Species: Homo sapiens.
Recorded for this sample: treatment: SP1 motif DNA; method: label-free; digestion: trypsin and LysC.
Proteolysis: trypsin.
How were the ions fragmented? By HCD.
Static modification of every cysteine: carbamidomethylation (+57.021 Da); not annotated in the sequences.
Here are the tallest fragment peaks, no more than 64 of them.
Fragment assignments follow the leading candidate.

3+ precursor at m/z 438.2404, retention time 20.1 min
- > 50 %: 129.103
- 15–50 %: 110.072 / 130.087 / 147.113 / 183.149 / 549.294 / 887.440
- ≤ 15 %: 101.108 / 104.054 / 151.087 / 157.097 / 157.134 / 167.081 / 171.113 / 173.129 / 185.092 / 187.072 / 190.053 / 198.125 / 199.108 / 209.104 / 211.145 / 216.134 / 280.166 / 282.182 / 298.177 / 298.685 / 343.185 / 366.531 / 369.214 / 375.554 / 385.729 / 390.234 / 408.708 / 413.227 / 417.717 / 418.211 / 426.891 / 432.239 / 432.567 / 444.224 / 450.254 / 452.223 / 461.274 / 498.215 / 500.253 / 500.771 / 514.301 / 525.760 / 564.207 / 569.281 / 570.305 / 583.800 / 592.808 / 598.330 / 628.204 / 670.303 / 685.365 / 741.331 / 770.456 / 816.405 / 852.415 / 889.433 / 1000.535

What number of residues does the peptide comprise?
The peptide is 13 residues long.

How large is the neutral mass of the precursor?
Result 1311.699 Da; calc: (m/z − 1.00728) × 3.

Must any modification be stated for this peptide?
Nope.

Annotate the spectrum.
101.108: a1 | 104.054: Imm-M | 110.072: Imm-H | 129.103: y1-H2O | 130.087: y1-NH3 | 147.113: y1 | 157.097: b3²⁺ | 167.081: SP-H2O internal | 183.149: PL-CO internal | 185.092: SP internal | 198.125: b2-H2O | 199.108: b2-NH3 | 209.104: HA internal | 211.145: PL internal | 216.134: b2 | 280.166: SPL-H2O internal | 282.182: PLA internal | 298.177: SPL internal | 343.185: y7²⁺ | 366.531: y11³⁺ | 369.214: SPLA internal | 390.234: y4 | 408.708: y8²⁺ | 417.717: b8-H2O²⁺ | 418.211: b8-NH3²⁺ | 432.239: prec-H2O³⁺ | 432.567: prec-NH3³⁺ | 444.224: y9²⁺ | 461.274: y5 | 500.253: PLAMS internal | 500.771: y10²⁺ | 525.760: b11-NH3²⁺ | 549.294: y11²⁺ | 583.800: b12²⁺ | 592.808: y12²⁺ | 598.330: y6 | 685.365: y7 | 816.405: y8 | 887.440: y9 | 1000.535: y10

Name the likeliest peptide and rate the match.
KSPLAMSHASGVK (prob. 0.99)